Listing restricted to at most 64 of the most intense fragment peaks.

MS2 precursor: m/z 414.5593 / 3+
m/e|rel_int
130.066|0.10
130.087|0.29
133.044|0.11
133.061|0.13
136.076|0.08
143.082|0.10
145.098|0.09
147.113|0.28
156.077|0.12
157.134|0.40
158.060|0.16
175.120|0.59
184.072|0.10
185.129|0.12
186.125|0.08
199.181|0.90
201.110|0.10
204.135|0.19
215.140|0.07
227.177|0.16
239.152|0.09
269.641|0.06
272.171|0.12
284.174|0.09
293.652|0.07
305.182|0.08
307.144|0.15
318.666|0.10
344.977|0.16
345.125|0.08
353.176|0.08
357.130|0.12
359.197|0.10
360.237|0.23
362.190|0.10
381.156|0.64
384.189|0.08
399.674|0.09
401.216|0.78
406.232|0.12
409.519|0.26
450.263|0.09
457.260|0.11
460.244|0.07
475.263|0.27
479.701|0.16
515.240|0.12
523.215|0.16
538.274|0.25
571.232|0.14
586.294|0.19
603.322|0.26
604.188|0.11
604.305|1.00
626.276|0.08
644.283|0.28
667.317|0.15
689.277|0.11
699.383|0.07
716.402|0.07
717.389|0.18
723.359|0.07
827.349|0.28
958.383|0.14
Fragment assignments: 147.11: y(1) +K; 204.14: y(2) +G; 305.18: y(3) +T; 406.23: y(4) +T; 450.26: b(3) +VRH(+57.02); 318.67: b(5)²⁺ +EG; 723.36: b(6) +S; 130.09: y(1)-NH3; 186.13: y(2)-H2O; 239.15: b(2)-NH3; 353.18: b(6)-H2O²⁺; 460.24: b(8)-H2O²⁺
Ranking:
- VRH(+57.02)EGSLTTGK (confidence 0.40)

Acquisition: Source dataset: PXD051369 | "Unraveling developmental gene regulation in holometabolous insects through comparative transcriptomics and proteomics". Sample origin: Bombyx mori. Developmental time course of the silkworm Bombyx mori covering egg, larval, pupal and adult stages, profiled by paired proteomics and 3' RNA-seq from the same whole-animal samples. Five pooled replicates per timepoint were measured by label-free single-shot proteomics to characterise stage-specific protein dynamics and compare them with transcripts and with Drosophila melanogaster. Sample conditions: material: whole animal; time: pupa, day 3 post-pupation; stage: pupa. The enzyme used for digestion was trypsin. The instrument in this experiment was Orbitrap Exploris 480; ions were fragmented by HCD.